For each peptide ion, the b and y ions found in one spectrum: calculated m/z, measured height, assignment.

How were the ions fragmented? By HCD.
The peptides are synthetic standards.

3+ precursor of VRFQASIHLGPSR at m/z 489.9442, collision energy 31
(175.119, 155) [y1]
(202.126, 9) [b3^2]
(256.177, 17) [b2]
(265.158, 8) [y5^2]
(266.156, 11) [b4^2]
(301.674, 23) [b5^2]
(333.688, 515) [y6^2]
(345.190, 56) [b6^2]
(359.204, 122) [y3]
(390.230, 28) [y7^2]
(416.225, 1000) [y4]
(433.746, 66) [y8^2]
(469.264, 18) [y9^2]
(470.262, 573) [b8^2]
(526.804, 102) [b9^2]
(529.309, 938) [y5]
(555.314, 69) [b10^2]
(602.341, 105) [b5]
(606.828, 43) [y11^2]
(647.357, 20) [b12^2]
(666.368, 294) [y6]
(689.373, 353) [b6]
(779.452, 68) [y7]
(802.457, 804) [b7]
(866.484, 40) [y8]
(937.521, 17) [y9]
(939.516, 41) [b8]

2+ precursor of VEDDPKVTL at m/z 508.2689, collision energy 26
(132.102, 248) [y1]
(229.118, 1000) [b2]
(233.150, 279) [y2]
(279.186, 11) [y5^2]
(332.218, 20) [y3]
(342.664, 7) [b6^2]
(344.145, 112) [b3]
(392.198, 12) [b7^2]
(442.722, 88) [b8^2]
(458.735, 41) [y8^2]
(459.172, 151) [b4]
(460.313, 27) [y4]
(557.366, 893) [y5]
(672.393, 126) [y6]
(684.320, 125) [b6]
(783.388, 226) [b7]
(787.420, 955) [y7]
(884.436, 253) [b8]
(916.462, 399) [y8]

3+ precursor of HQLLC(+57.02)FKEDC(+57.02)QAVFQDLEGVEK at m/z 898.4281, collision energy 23
(147.113, 120) [y1]
(266.125, 374) [b2]
(379.209, 163) [b3]
(432.245, 141) [y4]
(492.293, 101) [b4]
(586.282, 213) [b9^2]
(652.324, 168) [b5]
(674.372, 144) [y6]
(730.326, 225) [b11^2]
(765.845, 310) [b12^2]
(789.399, 187) [y7]
(799.392, 236) [b6]
(815.379, 863) [b13^2]
(888.913, 827) [b14^2]
(917.457, 267) [y8]
(947.946, 146) [y16^2]
(952.943, 180) [b15^2]
(1010.456, 270) [b16^2]
(1021.480, 139) [y17^2]
(1064.526, 705) [y9]
(1101.496, 237) [y18^2]
(1131.520, 107) [b18^2]
(1158.038, 296) [y19^2]
(1160.030, 116) [b19^2]
(1163.594, 309) [y10]
(1209.564, 106) [b20^2]
(1214.580, 1000) [y20^2]
(1234.631, 204) [y11]
(1274.086, 86) [b21^2]
(1278.609, 291) [y21^2]
(1522.721, 136) [y13]

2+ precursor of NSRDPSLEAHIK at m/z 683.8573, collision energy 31
(147.113, 215) [y1]
(202.082, 42) [b2]
(260.197, 224) [y2]
(397.256, 108) [y3]
(450.215, 68) [b8^2]
(468.293, 154) [y4]
(473.210, 260) [b4]
(485.733, 59) [b9^2]
(554.263, 1000) [b10^2]
(610.805, 338) [b11^2]
(657.295, 12) [b6]
(710.420, 14) [y6]
(770.379, 37) [b7]
(894.504, 137) [y8]
(899.422, 213) [b8]
(970.459, 516) [b9]
(1009.531, 21) [y9]
(1107.518, 174) [b10]
(1220.602, 29) [b11]

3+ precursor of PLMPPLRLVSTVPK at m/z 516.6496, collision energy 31
(147.113, 131) [y1]
(211.144, 793) [b2]
(244.166, 1000) [y2]
(342.185, 118) [b3]
(343.234, 22) [y3]
(509.318, 20) [b9^2]
(531.314, 27) [y5]
(552.834, 25) [b10^2]
(555.356, 67) [y10^2]
(603.357, 53) [b11^2]
(603.882, 982) [y11^2]
(669.402, 746) [y12^2]
(725.944, 285) [y13^2]
(1104.660, 10) [b10]
(1109.704, 34) [y10]
(1205.708, 34) [b11]